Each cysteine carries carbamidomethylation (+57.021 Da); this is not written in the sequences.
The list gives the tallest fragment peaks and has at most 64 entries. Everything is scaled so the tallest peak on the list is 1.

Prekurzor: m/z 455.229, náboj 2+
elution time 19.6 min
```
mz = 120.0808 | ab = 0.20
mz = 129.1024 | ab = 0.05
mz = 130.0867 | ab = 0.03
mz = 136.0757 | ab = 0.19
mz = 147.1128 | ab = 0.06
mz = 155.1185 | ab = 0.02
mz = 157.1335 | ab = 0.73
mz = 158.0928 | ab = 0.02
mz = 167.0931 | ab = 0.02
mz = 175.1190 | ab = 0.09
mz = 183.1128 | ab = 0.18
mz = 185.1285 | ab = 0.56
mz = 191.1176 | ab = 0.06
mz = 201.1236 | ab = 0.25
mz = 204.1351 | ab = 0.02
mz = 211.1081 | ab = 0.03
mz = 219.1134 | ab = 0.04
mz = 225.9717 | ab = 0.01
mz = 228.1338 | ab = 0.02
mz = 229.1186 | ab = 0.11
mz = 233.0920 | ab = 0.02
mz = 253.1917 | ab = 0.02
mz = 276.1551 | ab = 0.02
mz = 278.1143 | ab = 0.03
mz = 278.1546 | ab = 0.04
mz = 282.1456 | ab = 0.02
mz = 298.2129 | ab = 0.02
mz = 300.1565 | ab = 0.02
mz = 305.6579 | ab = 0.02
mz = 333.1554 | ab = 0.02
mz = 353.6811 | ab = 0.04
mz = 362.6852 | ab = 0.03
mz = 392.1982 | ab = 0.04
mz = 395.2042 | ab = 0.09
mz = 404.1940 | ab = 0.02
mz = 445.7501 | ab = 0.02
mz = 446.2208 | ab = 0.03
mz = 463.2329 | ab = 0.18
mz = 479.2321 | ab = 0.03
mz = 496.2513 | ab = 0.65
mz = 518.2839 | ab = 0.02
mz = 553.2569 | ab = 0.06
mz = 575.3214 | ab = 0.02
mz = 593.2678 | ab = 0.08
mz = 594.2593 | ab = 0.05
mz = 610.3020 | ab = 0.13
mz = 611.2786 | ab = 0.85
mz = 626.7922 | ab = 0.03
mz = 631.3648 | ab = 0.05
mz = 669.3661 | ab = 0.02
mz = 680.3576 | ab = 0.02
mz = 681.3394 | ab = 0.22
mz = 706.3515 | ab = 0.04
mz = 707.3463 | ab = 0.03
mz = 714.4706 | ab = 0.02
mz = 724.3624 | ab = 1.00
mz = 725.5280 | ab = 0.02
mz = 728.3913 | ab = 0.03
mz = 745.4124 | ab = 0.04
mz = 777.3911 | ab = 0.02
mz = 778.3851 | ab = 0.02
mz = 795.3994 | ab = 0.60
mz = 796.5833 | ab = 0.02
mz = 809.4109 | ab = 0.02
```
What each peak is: y(1) +K at 147.1128 | y(2) +M at 278.1546 | y(3) +N at 392.1982 | y(4) +A at 463.2329 | y(5) +F at 610.3020 | y(5) 2+ at 305.6579 | y(6) +A at 681.3394 | b(2) +EV at 229.1186 | b(3) +A at 300.1565 | y(1)-H2O at 129.1024 | y(1)-NH3 at 130.0867 | y(5)-NH3 at 593.2678 | b(2)-H2O at 211.1081 | b(3)-H2O at 282.1456 | a(2) at 201.1236 | p-H2O 2+ at 446.2208 | F immonium at 120.0808
Candidate sequences:
1. EVAFANMK (99%)
Modifications: none | Formula: C40H64N10O12S | Theoretical neutral mass: 908.4426 Da | Share of listed intensity explained: 20% | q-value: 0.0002 | Order not shown by the fragments: E1-V2
Likely co-fragmented peptide: LAIDTGYR/2 at m/z 454.75, with y(1) at 175.1190 | b(2) at 185.1285 | b(3) at 298.2129 | y(3) at 395.2042 | y(4) at 496.2513 | y(5) at 611.2786 | y(6) at 724.3624 | y(7) at 795.3994

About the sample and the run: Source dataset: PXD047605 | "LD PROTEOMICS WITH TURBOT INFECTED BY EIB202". Organism: Scophthalmus maximus. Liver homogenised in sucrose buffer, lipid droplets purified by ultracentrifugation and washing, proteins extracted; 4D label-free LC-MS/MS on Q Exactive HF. The sample: material: liver lipid droplets; time: 48 hours post-injection; treatment: PBS injection (control). Enzyme: trypsin. Fragmentation by HCD; spectra measured on Q Exactive HF.